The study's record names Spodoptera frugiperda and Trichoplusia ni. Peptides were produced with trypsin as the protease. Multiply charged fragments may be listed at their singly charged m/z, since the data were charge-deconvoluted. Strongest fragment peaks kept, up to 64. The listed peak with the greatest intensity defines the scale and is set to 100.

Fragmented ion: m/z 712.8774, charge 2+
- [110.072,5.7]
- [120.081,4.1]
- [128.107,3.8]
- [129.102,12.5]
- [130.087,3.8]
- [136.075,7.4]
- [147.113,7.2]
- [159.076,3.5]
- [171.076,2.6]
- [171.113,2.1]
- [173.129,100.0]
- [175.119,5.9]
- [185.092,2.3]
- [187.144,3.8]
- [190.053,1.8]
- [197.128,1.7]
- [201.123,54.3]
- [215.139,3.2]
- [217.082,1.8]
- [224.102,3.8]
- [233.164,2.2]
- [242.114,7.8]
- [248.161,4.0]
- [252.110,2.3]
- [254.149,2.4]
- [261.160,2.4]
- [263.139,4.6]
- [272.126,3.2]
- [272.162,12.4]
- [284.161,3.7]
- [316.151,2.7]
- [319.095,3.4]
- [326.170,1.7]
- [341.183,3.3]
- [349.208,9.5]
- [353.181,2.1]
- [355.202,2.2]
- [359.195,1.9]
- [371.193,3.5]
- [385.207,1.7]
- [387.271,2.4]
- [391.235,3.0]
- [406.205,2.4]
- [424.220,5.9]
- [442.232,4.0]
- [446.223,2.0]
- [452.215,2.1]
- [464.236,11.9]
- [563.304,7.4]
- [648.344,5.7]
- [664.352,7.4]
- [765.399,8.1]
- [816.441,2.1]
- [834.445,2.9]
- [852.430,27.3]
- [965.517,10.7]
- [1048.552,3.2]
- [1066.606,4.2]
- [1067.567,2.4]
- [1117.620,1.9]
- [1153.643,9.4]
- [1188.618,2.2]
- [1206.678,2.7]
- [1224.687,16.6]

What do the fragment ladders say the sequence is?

The uncharged mass of the precursor at m/z 712.8774 (2+) is 1423.740 Da.

From the C-terminus, the y series, with water plus one proton (19.018) as its origin:
y1 147.113: +128.095 = K
y2 248.161: +101.048 = T
y3 349.208: +101.047 = T
y4 464.236: +115.028 = D
y5 563.304: +99.068 = V
y6 664.352: +101.048 = T
y7 765.399: +101.047 = T
y8 852.430: +87.031 = S
y9 965.517: +113.087 = L/I
From the end of the y ladder to the whole peptide (MH+): 459.23 = a gap, left open

We read the b series from the N-terminus, starting from a proton (1.007):
b2 201.123: +200.116 = a gap consistent with L/I + S, or T + V
b3 272.162: +71.039 = A
b4 359.195: +87.033 = S

Across the two ladders, b 359.195 to the complement of y 965.517: 101.04 = T

Sequence with mass gaps: <200.116>ASTLSTTVDTTK. Mass does not tell L from I, so L stands for either.

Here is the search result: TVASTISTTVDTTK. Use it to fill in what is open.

Gap 200.116 -> TV (200.116)
Whole peptide: calculated 1423.741 Da, measured 1423.740.

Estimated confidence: almost certain
Identified fragments:
129.102,y1-H2O
130.087,y1-NH3
147.113,y1
159.076,internal-AS
171.113,internal-VA
173.129,a2
187.144,internal-TI-CO
197.128,internal-TI-H2O
201.123,b2
215.139,internal-TI
217.082,internal-DT
248.161,y2
254.149,b3-H2O
272.162,b3
316.151,internal-TVD
341.183,b4-H2O
349.208,y3
359.195,b4
442.232,b5-H2O
446.223,y4-H2O
464.236,y4
563.304,y5
664.352,y6
765.399,y7
852.430,y8
965.517,y9
1048.552,y10-H2O